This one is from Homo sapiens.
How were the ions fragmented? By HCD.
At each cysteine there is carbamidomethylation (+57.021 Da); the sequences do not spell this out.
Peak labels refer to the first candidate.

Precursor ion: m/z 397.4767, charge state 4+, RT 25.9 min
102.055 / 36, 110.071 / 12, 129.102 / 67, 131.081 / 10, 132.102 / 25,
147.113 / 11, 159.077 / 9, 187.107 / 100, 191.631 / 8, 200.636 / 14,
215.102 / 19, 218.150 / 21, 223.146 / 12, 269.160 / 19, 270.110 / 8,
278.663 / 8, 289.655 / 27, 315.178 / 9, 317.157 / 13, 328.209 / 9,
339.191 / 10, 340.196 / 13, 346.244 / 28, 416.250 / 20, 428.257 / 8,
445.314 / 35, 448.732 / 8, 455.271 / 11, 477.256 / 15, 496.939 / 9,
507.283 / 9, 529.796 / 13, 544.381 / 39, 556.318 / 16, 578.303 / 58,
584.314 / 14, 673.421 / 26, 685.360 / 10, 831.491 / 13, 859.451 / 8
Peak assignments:
y1-H2O: 129.10
y5: 544.38
Imm-E: 102.06
y4: 445.31
y3: 346.24
y6: 673.42
y2: 218.15
y8++: 416.25
b5: 556.32
y8: 831.49
y1: 147.11
internal GRIQ: 455.27
b6: 685.36
a2: 131.08
b2: 159.08
y6-H2O++: 328.21
b3: 315.18
y10-H2O++: 507.28
b4: 428.26
b9-H2O++: 448.73
b5++: 278.66
Peptide matches:
  TGRIQEAGTEVVKAK	99%
Theoretical neutral mass: 1585.8788 Da
Error: -0.7 ppm
Share of listed intensity explained: 50%
Protein match: Malate dehydrogenase, mitochondrial (MDH2, P40926)
Protein positions: 227-241
Precursor neutral mass: 1585.878 Da
Order taken from the database: T1-G2, G8-T9